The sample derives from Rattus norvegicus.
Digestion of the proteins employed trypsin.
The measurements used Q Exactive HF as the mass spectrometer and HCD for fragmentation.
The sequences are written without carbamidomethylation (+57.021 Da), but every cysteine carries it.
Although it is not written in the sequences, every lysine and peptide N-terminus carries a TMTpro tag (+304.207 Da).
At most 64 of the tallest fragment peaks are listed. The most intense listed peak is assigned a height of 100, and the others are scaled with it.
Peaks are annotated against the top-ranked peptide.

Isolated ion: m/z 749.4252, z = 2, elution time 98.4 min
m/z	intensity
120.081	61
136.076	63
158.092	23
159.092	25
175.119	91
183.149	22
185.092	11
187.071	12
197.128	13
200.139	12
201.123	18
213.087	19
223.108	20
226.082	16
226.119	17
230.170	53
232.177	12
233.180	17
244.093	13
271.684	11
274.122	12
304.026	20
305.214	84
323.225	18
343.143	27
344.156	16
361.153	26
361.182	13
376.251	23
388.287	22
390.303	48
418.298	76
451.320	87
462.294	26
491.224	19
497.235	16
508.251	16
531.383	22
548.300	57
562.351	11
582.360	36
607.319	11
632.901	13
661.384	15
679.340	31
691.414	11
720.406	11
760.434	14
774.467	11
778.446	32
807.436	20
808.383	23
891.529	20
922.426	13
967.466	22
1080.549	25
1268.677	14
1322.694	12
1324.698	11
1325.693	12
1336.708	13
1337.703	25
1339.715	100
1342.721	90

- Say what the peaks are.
  175.119 y1 +R; 361.182 y3 +GE; 508.251 y4 +F; 607.319 y5 +V; 720.406 y6 +I; 807.436 y7 +S; 967.466 y8 +C; 1080.549 y9 +I; 418.298 b1 +I; 531.383 b2 +I; 691.414 b3 +C; 778.446 b4 +S; 891.529 b5 +I; 158.092 y1-NH3; 344.156 y3-NH3; 491.224 y4-NH3; 760.434 b4-H2O; 390.303 a1; 343.143 internal-ICS-H2O; 361.153 internal-ICS; 120.081 imm. F; 305.214 intact tag

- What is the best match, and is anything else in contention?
  IICSIVFGER
Posterior probability: 99%
Also possible: none found

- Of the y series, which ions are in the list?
  y1, y3, y4, y5, y6, y7, y8 and y9.

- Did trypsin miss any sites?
  There are none.

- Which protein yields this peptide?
  Cytochrome P450 2B1 (Cyp2b1, P00176), residues 178 to 187; number of other genes with the same peptide: 6.